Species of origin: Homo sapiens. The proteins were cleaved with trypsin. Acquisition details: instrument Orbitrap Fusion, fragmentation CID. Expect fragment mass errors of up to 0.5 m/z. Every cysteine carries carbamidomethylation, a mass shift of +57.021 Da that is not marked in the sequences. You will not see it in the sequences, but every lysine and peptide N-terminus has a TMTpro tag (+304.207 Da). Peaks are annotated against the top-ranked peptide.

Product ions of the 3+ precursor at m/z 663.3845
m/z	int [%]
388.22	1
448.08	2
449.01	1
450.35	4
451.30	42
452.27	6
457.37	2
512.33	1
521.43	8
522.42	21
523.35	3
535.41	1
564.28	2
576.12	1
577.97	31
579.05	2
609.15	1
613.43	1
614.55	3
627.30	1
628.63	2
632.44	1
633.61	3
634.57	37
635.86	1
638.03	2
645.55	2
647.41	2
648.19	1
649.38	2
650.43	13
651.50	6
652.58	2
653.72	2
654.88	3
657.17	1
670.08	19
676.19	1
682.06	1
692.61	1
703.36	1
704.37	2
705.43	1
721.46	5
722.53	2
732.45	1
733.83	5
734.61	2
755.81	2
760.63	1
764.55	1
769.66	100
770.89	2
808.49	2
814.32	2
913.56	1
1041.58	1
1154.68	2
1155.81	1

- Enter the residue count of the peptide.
  12 residues long.

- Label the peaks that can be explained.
  451.30 -> y1+ +K | 522.42 -> y2+ +A | 650.43 -> y3+ +Q | 721.46 -> y4+ +A | 521.43 -> b6++ | 577.97 -> b7++ +L | 634.57 -> b8++ +L | 670.08 -> b9++ +A | 733.83 -> b10++ +Q | 769.66 -> b11++ +A | 452.27 -> y1+ iso1 | 523.35 -> y2+ iso1 | 651.50 -> y3+ iso1 | 722.53 -> y4+ iso1

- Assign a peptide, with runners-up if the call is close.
  MVQSYQLLAQAK
Est. probability: 99%

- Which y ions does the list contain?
  y1, y2, y3 and y4.

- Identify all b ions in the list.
  b6, b7, b8, b9, b10 and b11.

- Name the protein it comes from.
  Protein furry homolog-like (FRYL, O94915), residues 2992 to 3003.